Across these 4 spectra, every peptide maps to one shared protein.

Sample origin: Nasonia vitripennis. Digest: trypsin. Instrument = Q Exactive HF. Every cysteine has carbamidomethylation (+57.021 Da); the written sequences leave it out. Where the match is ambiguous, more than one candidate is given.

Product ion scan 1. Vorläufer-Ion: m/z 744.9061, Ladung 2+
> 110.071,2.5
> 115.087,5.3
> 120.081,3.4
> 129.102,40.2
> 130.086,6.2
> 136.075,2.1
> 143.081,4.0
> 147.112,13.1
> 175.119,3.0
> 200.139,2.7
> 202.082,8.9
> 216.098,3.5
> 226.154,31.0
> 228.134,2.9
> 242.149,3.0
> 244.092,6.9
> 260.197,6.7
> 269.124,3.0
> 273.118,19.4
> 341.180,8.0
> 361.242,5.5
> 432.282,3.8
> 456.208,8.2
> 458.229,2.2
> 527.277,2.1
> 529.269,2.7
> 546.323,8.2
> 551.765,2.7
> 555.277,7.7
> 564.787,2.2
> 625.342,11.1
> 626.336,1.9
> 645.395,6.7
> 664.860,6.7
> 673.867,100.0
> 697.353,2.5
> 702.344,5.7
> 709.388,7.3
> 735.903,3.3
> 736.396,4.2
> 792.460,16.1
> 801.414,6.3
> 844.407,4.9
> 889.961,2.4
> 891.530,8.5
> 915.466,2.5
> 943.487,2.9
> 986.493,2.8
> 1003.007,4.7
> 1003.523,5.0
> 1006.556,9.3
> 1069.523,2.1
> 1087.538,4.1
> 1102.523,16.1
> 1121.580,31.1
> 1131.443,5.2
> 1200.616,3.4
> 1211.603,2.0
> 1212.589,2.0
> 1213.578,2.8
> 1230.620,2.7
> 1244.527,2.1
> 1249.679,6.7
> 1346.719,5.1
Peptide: AAPKDDVFVNATIK
Match confidence: confident, 99%
Ion assignments: 115.087 a2 | 120.081 immonium F | 129.102 y1-H2O | 130.086 y1-NH3 | 143.081 b2 | 147.112 y1 | 226.154 int. PK | 260.197 y2 | 341.180 int. PKD | 361.242 y3 | 432.282 y4 | 456.208 int. PKDD | 529.269 b10++ | 546.323 y5 | 555.277 int. PKDDV | 564.787 b11++ | 625.342 y11++ | 645.395 y6 | 664.860 y12-H2O++ | 673.867 y12++ | 697.353 b7 | 702.344 int. PKDDVF | 709.388 y13++ | 735.903 precursor-H2O++ | 736.396 precursor-NH3++ | 792.460 y7 | 891.530 y8 | 943.487 b9 | 1006.556 y9 | 1121.580 y10 | 1211.603 b12-H2O | 1212.589 b12-NH3 | 1249.679 y11 | 1346.719 y12

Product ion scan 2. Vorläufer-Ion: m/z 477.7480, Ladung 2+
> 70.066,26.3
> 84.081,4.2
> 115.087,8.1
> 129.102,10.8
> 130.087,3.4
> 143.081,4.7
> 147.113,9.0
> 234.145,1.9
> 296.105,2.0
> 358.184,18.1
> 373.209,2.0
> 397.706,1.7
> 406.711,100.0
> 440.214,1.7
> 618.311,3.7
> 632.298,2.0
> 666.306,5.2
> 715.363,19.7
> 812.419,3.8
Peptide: AAPPGTSPEK
Match confidence: confident, 99%
Ion assignments: 70.066 immonium P | 84.081 immonium K-NH3 | 115.087 a2 | 129.102 y1-H2O | 130.087 y1-NH3 | 143.081 b2 | 147.113 y1 | 358.184 y7++ | 373.209 y3 | 397.706 y8-H2O++ | 406.711 y8++ | 440.214 int. PPGTS | 618.311 y6 | 715.363 y7 | 812.419 y8

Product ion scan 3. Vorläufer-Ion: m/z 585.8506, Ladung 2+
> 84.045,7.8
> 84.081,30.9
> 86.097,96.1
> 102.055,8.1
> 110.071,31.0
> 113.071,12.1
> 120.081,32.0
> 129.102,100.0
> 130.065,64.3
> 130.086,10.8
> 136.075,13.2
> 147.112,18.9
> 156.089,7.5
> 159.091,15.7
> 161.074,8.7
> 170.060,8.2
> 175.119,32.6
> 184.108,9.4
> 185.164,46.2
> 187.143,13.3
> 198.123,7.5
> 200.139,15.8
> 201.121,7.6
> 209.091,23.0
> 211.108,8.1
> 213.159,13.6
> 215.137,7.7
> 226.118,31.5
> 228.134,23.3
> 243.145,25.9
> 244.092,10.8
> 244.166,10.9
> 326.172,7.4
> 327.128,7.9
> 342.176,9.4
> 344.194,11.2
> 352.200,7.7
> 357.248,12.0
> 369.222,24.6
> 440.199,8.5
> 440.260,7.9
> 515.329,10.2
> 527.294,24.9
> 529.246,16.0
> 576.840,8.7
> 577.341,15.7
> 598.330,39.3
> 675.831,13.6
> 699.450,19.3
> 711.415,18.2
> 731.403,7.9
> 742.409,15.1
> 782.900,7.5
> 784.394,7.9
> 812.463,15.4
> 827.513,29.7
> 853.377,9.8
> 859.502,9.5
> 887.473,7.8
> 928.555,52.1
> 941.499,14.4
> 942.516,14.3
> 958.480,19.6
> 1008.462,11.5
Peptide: NKTQLAAVIGR
Match confidence: confident, 99%
Ion assignments: 84.045 immonium Q-NH3 | 84.081 immonium K-NH3 | 86.097 immonium L/I | 175.119 y1 | 226.118 b2-NH3 | 243.145 b2 | 344.194 b3 | 515.329 y5 | 576.840 precursor-H2O++ | 577.341 precursor-NH3++ | 699.450 y7 | 827.513 y8 | 928.555 y9

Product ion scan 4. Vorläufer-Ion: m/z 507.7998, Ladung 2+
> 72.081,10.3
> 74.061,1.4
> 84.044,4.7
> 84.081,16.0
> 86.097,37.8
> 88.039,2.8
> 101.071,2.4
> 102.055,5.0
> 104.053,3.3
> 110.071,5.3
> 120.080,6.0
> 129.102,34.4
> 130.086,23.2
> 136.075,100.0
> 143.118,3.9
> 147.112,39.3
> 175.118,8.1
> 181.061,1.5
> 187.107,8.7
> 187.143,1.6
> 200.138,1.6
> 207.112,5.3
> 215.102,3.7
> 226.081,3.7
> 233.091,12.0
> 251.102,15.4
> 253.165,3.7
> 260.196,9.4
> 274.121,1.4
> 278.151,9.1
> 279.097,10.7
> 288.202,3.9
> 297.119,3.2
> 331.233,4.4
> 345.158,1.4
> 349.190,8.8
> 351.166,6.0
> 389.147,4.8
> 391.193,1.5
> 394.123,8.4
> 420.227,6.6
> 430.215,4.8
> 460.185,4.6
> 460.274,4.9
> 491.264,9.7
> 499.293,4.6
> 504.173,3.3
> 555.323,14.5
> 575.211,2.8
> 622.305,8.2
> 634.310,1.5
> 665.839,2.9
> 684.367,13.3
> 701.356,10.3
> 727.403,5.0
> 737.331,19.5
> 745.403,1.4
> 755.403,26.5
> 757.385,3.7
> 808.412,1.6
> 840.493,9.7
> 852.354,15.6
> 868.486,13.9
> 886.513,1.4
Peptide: LRGLDEALK
Match confidence: confident, 99%
Ion assignments: 84.044 immonium E-H2O | 84.081 immonium K-NH3 | 86.097 immonium L/I | 88.039 immonium D | 102.055 immonium E | 129.102 y1-H2O | 130.086 y1-NH3 | 147.112 y1 | 253.165 b2-NH3 | 260.196 y2 | 331.233 y3 | 460.274 y4 | 555.323 b5 | 684.367 b6 | 727.403 y7-H2O | 745.403 y7 | 755.403 b7 | 840.493 a8 | 868.486 b8
Likely also present: YDDMAAAMK [z=2] - 278.151 y2 | 279.097 b2 | 349.190 y3 | 394.123 b3 | 420.227 y4 | 491.264 y5 | 622.305 y6 | 737.331 y7 | 852.354 y8

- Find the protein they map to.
  MICOS complex subunit MIC60 (100123668, A0A7M7LUE4).

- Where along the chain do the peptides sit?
  NKTQLAAVIGR (516-526), LRGLDEALK (527-535), AAPPGTSPEK (563-572), AAPKDDVFVNATIK (587-600).

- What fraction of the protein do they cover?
  In residues: 44 of 755, or 6%.